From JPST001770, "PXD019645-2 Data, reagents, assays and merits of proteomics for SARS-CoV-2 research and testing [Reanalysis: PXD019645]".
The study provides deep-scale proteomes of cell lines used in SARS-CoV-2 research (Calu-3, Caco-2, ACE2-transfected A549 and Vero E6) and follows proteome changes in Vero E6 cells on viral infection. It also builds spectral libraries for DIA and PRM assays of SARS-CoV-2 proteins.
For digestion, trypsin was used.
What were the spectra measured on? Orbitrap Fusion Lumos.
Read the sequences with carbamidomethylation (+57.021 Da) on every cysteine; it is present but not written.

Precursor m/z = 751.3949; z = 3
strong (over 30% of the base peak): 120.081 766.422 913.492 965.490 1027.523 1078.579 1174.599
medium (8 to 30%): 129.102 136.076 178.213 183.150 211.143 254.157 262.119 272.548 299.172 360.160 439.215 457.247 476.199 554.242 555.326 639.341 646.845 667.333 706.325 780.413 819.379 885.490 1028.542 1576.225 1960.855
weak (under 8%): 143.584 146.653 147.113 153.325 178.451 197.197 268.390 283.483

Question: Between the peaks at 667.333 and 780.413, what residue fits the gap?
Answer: The gap equals 113.080 and corresponds to leucine or isoleucine (L/I), which has a residue mass of 113.084.

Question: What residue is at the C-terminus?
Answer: Lysine, i.e. K.

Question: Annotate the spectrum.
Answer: 120.081: F immonium, 129.102: y1-H2O+, 136.076: Y immonium, 147.113: y1+, 254.157: b2+, 262.119: NF internal, 299.172: LGQ internal, 439.215: y3+, 457.247: b8++, 554.242: y4+, 555.326: b5+, 667.333: y5+, 766.422: b7+, 780.413: y6+, 885.490: a8+, 913.492: b8+, 965.490: y8+, 1027.523: b9+, 1078.579: y9+, 1174.599: b10+

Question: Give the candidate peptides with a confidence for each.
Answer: {"RPTISPNFNFLGQLLDYEK": "99%"}